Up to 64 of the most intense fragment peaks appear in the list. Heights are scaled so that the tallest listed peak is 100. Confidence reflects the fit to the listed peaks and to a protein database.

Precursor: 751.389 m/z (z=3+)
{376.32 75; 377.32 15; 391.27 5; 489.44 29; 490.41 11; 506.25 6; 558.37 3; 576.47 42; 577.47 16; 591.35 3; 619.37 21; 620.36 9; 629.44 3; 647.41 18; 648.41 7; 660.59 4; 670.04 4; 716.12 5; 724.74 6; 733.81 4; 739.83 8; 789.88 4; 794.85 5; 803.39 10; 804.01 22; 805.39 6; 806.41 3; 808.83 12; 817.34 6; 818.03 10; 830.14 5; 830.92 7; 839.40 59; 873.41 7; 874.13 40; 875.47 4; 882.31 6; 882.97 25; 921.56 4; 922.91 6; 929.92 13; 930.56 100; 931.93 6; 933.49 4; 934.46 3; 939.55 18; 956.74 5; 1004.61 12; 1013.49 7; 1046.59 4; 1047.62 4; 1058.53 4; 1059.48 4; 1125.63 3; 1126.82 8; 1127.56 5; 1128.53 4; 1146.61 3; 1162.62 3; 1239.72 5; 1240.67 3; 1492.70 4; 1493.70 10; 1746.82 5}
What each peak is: y1 +K[TMT6plex] (376.32); y2 +L (489.44); y3 +S (576.47); y4 +A (647.41); y6 +DL (875.47); y7 +E (1004.61); y10++ +LDS (660.59); y14++ (874.13); b3 +NLY (391.27); b4 +D (506.25); b5 +I (619.37); b7 +GE (805.39); b8 +Q (933.49); b9 +L (1046.59); b13 (1492.70); b14++ +L (803.39); y3-H2O (558.37); y4-H2O (629.44); b16-H2O++ (873.41); b17-H2O++ (929.92); a5 (591.35); y13-H2O++ or y13-NH3++ (808.83); y1 isotope (377.32); y2 isotope (490.41); y3 isotope (577.47); b5 isotope (620.36); b7 isotope (806.41); b8 isotope (934.46)
Putative peptide: NLYDIGEQLDSEDLASLK[TMT6plex]
Assignment confidence: 99%
Elemental formula: C95[13C]4H159N22[15N]O36 | Intensity explained: 50% | Bonds covered: 13 of 17 | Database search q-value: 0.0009 | Protein match: Caspase-8 (CASP8, Q14790) | Position in protein: 6-23 | Measured neutral mass: 2251.145 Da | Order not shown by the fragments: N1-Y3, G6-E7, D10-S11

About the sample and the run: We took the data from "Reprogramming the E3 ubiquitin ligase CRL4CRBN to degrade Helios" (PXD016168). The sample was taken from Homo sapiens. The sample: run type: fraction series; strain: Jurkat; material: cells; health: T-cell acute lymphoblastic leukemia cell line; time: 4 hours; tmt channels: vehicle (DMSO) x3, ALV1 1 µM, ALV2 1 µM; fraction: 24. enzyme=trypsin. Fragmentation by CID; spectra measured on Orbitrap Fusion Lumos. Fragments were measured at unit resolution, so match them within 0.5 m/z.